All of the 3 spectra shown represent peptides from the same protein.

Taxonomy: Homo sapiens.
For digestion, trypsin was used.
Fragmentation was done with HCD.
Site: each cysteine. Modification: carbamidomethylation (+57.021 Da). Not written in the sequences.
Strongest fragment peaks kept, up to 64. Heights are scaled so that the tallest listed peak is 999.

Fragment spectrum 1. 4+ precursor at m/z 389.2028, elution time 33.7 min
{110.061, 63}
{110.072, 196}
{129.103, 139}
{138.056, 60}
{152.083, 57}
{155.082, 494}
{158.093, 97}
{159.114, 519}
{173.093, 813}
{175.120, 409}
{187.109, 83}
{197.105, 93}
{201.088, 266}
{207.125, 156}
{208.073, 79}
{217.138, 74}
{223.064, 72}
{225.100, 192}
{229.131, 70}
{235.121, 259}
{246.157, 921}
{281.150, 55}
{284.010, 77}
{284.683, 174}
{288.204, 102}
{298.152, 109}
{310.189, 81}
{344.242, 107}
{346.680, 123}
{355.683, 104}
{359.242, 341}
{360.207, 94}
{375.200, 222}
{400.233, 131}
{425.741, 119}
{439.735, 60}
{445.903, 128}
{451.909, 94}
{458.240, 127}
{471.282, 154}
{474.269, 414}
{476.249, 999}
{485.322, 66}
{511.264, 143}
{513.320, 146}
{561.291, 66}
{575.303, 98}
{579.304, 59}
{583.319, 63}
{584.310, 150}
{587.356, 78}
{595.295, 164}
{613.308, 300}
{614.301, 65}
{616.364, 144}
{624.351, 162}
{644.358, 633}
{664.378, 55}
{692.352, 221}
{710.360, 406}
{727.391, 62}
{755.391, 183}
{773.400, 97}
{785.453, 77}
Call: AESVGRIMPHTEAR
Confidence: 99%
Peak annotations:
110.07,imm. H
158.09,y1-NH3
159.11,int SV-CO
173.09,a2
175.12,y1
187.11,int SV
201.09,b2
207.13,int PH-CO
229.13,y2-NH3
235.12,int PH
246.16,y2
298.15,y5-H2O(2+)
346.68,y6-H2O(2+)
355.68,y6(2+)
375.20,y3
400.23,int SVGR
451.91,y12(3+)
458.24,y4-H2O
476.25,y4
575.30,y10-H2O(2+)
584.31,y10(2+)
595.30,y5-H2O
613.31,y5
692.35,y6-H2O
710.36,y6

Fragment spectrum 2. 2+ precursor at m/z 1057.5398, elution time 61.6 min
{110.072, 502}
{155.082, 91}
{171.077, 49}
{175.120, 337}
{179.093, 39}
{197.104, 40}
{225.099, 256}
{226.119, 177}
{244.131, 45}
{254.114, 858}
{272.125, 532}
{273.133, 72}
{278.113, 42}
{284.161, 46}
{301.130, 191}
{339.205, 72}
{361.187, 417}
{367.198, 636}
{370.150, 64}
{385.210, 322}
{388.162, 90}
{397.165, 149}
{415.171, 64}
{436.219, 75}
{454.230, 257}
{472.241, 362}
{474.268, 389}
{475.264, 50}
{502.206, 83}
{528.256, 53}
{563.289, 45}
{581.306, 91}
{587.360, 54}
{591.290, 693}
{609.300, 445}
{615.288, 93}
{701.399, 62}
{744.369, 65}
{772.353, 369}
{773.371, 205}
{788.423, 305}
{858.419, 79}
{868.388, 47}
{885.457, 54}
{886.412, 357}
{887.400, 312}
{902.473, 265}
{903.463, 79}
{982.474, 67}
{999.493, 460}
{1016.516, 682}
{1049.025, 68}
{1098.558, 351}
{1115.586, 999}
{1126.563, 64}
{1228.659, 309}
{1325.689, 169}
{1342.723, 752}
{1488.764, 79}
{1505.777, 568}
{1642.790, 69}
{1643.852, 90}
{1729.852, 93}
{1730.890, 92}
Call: [+42.0106]-GATLSHYNIVNNSNILGER
Confidence: 99%
Peak annotations:
110.07,imm. H
171.08,b2
175.12,y1
197.10,int SH-CO
225.10,int SH
244.13,a3
254.11,b3-H2O
272.13,b3
278.11,int YN
301.13,int HY
361.19,y3
367.20,b4-H2O
370.15,int SHY-H2O
385.21,b4
388.16,int SHY
415.17,int HYN
454.23,b5-H2O
472.24,b5
474.27,y4
502.21,int SHYN
528.26,int HYNI
581.31,a6
587.36,y5
591.29,b6-H2O
609.30,b6
701.40,y6
788.42,y7
858.42,a8
868.39,b8-H2O
885.46,y8-NH3
886.41,b8
902.47,y8
982.47,b9-NH3
999.49,b9
1016.52,y9
1049.03,prec-NH3(2+)
1098.56,b10
1115.59,y10
1228.66,y11
1325.69,y12-NH3
1342.72,y12
1488.76,y13-NH3
1505.78,y13
1729.85,y15

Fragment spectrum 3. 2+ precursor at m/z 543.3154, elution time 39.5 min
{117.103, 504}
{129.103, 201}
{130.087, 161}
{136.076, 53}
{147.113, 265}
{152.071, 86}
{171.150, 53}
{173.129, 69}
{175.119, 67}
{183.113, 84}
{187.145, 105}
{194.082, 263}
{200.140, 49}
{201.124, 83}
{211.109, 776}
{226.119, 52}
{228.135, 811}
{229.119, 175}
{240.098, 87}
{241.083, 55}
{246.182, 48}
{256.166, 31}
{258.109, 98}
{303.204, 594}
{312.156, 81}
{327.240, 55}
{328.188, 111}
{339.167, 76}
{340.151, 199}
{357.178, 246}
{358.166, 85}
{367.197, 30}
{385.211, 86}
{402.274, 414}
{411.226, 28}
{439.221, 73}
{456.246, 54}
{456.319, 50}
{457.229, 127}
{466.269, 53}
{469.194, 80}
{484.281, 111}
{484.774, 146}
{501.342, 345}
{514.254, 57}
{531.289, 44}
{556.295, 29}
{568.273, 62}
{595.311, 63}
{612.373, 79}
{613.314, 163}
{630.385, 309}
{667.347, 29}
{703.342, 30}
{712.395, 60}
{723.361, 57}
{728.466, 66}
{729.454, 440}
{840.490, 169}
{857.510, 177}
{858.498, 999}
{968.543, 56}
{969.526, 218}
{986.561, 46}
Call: VQEVQ[+0.9840]VVGVK
Confidence: 99%
Peak annotations:
129.10,y1-H2O
130.09,y1-NH3
147.11,y1
200.14,a2
201.12,int EV-CO
211.11,b2-NH3
228.14,b2
229.12,int EV
240.10,int QE-H2O
246.18,y2
256.17,int VVG
258.11,int QE
303.20,y3
328.19,int VQ[+0.9840]V
339.17,b3-H2O
340.15,b3-NH3
357.18,b3
385.21,int Q[+0.9840]VVG
402.27,y4
439.22,b4-NH3
456.25,b4
457.23,int EVQ[+0.9840]V
484.77,y9-H2O(2+)
501.34,y5
630.39,y6
729.45,y7
840.49,y8-H2O
858.50,y8
968.54,y9-H2O
969.53,y9-NH3
986.56,y9

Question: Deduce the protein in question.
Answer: Medium-chain acyl-CoA ligase ACSF2, mitochondrial (ACSF2, Q96CM8).

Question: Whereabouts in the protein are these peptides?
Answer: GATLSHYNIVNNSNILGER (272-290), AESVGRIMPHTEAR (430-443), VQEVQVVGVK (535-544).

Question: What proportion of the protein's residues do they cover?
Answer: A total of 43 of 615 residues (7%).